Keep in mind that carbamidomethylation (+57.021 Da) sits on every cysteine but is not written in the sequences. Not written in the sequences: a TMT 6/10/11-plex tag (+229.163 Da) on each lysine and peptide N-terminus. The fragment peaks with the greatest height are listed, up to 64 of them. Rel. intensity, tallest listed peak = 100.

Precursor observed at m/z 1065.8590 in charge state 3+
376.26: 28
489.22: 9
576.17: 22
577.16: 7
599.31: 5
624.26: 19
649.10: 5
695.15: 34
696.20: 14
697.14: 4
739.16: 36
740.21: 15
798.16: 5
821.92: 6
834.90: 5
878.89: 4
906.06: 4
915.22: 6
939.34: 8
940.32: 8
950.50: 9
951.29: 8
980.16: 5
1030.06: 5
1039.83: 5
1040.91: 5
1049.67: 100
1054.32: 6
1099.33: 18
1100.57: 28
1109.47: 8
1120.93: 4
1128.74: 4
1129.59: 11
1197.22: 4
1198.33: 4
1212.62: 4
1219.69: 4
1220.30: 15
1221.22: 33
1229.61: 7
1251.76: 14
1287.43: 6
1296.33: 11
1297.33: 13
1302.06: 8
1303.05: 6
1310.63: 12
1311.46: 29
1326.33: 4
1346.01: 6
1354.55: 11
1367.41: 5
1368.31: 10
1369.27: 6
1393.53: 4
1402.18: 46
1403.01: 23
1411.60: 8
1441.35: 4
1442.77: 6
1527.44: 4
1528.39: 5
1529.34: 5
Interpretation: CAYAPSGNFVACGGLDNICSIYSLK, 99%
Modifications: only the fixed ones; Calculated monoisotopic mass: 3194.5605 Da; Backbone bonds with an ion: 14 of 24; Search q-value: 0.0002; Protein's organism: Mus musculus; Neutral mass: 3194.555 Da; Order not shown by the fragments: C1-A2, P5-F9, G13-N17, S20-I21
Fragment annotation:
739.16: y4
695.15: b4
376.26: y1
576.17: y3
624.26: b3
1099.33: y7
740.21: y4 13C
1220.30: b21-H2O(2+) or b21-NH3(2+)
696.20: b4 13C
1310.63: b22(2+)
1354.55: b23(2+)
1296.33: b10
1368.31: y23(2+)
950.50: y15(2+)
489.22: y2
939.34: y6
577.16: y3 13C
1367.41: b11
834.90: y13(2+)
1039.83: b18-H2O(2+)
1128.74: b19(2+)
1212.62: y8
1197.22: b9
1527.44: b12

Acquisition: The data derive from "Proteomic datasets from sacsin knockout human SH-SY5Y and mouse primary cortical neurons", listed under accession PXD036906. This sample is of Mus musculus origin. Cleavage enzyme: trypsin. Method used for fragmentation: CID. Expect fragment mass errors of up to 0.5 m/z.